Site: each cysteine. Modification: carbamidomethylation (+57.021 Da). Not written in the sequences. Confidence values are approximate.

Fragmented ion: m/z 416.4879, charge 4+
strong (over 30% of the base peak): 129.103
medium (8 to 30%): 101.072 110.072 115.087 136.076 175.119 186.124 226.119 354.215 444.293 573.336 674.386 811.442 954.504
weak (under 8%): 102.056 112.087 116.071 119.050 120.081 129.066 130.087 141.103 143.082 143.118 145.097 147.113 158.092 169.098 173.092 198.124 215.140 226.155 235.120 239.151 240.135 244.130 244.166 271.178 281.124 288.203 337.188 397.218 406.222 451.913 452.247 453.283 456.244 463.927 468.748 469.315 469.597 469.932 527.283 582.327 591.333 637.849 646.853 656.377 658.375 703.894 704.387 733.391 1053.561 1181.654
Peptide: AGKPQKVE[Methyl]HTEGVLR
Estimated probability: 0.90
Molecular formula: C72H123N23O22 | Calculated monoisotopic mass: 1661.9213 Da | Share of listed intensity explained: 55% | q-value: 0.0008 | Source protein: ATP citrate synthase (NCU06783, V5IN52) | Location: 108-122 | Species: Neurospora crassa | Observed mass: 1661.922 Da | Order taken from the database: A1-G2, G12-V13
Ions assigned: 101.07 is a2 | 102.06 is imm(E) | 110.07 is imm(H) | 112.09 is imm(R-17) | 120.08 is b3-18^2 | 129.07 is b2 | 158.09 is y1-17 | 169.10 is b4-17^2 | 175.12 is y1 | 186.12 is int. GK | 198.12 is int. PQ-28 | 226.12 is int. PQ | 226.16 is int. KP | 239.15 is b3-18 | 240.14 is b3-17 | 271.18 is y2-17 | 281.12 is int. E[Methyl]H | 288.20 is y2 | 337.19 is b4-17 | 354.22 is b4 | 397.22 is y7-18^2 | 406.22 is y7^2 | 444.29 is y4 | 453.28 is int. PQKV | 468.75 is y8-18^2 | 469.60 is y12^3 | 469.93 is y12^3 13C | 527.28 is y9^2 | 573.34 is y5 | 582.33 is y10-18^2 | 591.33 is y10^2 | 646.85 is y11-17^2 | 656.38 is y6-18 | 674.39 is y6 | 703.89 is y12^2 | 811.44 is y7 | 954.50 is y8 | 1053.56 is y9 | 1181.65 is y10

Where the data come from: Sample source (organism): Neurospora crassa. The sample: strain: FGSC 2489; genotype: wild type; medium: Vogel's salts, pre-grown on 2% sucrose; treatment: cellobiose; dose: 0.5%; time: 2 minute. The proteins underwent trypsin digestion. Mass spectrometer: Q Exactive.